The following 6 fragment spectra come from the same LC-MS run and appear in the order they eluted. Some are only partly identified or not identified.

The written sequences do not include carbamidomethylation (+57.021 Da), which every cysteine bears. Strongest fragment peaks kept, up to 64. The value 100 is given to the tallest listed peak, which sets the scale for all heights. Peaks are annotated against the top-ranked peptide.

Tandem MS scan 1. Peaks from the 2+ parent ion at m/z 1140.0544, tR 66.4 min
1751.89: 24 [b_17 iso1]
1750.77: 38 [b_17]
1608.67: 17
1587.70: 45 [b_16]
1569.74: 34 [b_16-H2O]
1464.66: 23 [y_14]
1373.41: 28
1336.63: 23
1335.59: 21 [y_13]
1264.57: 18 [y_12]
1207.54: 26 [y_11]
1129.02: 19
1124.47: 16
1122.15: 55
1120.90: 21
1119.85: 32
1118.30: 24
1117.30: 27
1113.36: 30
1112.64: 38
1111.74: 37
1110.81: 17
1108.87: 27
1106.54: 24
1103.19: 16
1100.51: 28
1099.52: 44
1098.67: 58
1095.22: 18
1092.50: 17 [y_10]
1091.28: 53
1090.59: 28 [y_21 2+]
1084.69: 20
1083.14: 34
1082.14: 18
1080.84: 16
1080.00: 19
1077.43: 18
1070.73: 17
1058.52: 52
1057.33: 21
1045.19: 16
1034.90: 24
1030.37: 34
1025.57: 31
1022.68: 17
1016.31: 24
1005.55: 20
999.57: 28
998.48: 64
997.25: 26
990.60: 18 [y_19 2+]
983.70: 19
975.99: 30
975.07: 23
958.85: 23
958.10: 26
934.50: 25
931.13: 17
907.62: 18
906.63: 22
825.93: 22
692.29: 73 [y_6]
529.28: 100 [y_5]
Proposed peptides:
1. VEASSIDLEAGN(deam)GETLYPGISR, probability 0.98
Share of listed intensity explained: 25%
Backbone bonds with an ion: 9 of 21

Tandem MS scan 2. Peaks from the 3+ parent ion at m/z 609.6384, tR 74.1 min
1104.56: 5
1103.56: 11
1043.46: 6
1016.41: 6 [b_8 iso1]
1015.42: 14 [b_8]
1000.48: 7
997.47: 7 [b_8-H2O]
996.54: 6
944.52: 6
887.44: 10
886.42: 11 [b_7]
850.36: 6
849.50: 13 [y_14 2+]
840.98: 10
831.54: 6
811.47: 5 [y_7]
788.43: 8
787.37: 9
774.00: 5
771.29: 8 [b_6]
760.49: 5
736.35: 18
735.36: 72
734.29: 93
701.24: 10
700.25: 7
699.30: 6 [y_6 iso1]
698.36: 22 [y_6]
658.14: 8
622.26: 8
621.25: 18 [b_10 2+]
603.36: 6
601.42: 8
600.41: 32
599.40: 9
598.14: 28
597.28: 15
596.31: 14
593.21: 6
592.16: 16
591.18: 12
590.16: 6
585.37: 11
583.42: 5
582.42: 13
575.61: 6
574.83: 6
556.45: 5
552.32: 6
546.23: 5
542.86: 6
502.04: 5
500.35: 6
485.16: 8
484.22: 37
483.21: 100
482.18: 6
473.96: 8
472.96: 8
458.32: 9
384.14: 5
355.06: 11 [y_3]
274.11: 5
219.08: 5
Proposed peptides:
1. KWDDLLDEIIDDHAK via the M+1 peak, probability 0.99
Share of listed intensity explained: 14%
Backbone bonds with an ion: 7 of 14

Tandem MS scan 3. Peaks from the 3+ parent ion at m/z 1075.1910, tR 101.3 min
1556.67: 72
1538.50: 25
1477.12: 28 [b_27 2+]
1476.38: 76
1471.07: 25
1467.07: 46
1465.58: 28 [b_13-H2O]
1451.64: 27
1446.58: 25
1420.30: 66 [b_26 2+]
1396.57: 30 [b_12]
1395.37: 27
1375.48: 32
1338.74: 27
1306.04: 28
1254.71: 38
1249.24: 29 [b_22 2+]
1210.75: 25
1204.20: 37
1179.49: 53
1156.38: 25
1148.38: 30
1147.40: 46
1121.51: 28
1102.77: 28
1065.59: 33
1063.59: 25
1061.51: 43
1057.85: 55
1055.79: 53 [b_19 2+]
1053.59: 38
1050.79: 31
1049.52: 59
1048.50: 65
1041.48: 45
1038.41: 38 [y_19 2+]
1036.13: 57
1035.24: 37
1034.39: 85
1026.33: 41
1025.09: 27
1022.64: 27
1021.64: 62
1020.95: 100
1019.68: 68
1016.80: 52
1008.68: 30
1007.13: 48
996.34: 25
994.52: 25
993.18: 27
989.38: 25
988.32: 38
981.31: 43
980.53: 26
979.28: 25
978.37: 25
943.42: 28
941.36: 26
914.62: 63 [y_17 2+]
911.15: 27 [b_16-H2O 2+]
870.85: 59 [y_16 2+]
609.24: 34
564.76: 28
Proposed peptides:
1. SSN(deam)LCTEIIEFTSPEETAVCNLASIALPR, probability 0.25

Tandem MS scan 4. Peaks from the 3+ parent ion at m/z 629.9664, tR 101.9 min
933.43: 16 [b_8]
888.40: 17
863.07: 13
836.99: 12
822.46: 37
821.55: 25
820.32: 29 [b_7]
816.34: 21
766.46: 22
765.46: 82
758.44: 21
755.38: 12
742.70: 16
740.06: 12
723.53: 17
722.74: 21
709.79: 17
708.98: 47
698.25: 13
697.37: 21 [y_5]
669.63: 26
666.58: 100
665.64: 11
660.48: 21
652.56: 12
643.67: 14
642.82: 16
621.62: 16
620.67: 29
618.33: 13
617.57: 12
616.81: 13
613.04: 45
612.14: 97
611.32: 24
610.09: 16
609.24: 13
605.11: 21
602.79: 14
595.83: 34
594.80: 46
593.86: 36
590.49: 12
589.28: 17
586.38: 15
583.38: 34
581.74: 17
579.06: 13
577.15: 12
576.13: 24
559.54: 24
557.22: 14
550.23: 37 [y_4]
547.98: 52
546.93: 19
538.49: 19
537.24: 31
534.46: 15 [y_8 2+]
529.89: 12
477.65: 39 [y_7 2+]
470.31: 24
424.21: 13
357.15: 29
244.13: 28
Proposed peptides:
1. YDTPEDVLQEFFDLR via the M+1 peak, probability 0.40

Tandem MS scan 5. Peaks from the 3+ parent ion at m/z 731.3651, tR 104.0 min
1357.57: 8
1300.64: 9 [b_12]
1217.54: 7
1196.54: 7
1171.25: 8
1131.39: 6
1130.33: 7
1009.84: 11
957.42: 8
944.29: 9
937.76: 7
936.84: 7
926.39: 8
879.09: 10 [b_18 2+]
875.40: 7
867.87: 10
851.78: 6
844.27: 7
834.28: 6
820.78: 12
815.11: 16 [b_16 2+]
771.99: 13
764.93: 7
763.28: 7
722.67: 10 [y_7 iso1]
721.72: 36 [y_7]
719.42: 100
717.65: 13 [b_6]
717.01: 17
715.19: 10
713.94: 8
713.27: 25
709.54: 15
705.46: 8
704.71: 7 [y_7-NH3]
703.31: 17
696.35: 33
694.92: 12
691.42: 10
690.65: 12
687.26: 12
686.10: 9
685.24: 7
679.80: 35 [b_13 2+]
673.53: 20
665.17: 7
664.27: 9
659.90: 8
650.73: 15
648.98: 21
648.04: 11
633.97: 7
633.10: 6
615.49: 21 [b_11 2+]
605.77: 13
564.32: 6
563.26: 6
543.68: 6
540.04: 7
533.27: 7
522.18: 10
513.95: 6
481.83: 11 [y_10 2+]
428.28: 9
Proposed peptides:
1. DGQDDWINSVVAGLGTGALFR via the M+1 peak, probability 0.99
Share of listed intensity explained: 21%
Backbone bonds with an ion: 7 of 20

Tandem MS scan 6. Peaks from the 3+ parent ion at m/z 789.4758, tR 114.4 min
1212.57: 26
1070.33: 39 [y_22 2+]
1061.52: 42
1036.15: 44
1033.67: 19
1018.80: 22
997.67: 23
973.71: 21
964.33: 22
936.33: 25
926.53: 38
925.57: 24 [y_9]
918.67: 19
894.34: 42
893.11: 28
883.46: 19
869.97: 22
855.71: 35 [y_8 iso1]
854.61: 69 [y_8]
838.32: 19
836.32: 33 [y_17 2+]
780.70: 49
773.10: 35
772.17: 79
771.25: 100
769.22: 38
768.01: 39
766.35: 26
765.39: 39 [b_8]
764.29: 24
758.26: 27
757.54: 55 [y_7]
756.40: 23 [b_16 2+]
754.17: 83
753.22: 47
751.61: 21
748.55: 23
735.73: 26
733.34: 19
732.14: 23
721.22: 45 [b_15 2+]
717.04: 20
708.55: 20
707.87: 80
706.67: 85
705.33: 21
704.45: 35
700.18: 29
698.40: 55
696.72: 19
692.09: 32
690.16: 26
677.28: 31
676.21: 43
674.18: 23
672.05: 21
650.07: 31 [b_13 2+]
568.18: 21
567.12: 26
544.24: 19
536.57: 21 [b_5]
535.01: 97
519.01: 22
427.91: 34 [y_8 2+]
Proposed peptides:
1. LLPVLASALEFGSAAAPALTVLLK via the M+1 peak, probability 0.90
Share of listed intensity explained: 20%
Backbone bonds with an ion: 8 of 23

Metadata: The proteins had been digested by trypsin. The fragments were produced by CID. Fragment tolerance: 0.5 m/z.